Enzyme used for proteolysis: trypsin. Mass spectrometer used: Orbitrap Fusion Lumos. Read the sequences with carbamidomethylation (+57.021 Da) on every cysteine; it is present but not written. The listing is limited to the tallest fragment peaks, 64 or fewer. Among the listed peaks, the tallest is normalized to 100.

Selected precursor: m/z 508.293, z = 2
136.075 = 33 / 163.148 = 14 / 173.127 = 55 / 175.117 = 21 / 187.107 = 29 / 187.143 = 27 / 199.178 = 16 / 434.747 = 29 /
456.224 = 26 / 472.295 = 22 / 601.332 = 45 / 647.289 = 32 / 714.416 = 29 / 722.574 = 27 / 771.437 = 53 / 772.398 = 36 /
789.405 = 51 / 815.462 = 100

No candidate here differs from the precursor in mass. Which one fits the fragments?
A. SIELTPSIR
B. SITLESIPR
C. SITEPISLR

B (SITLESIPR).

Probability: 99%
Fragment assignments: y7 (815.462), a2 (173.127), y5 (601.332), y6 (714.416), y4 (472.295), y1 (175.117)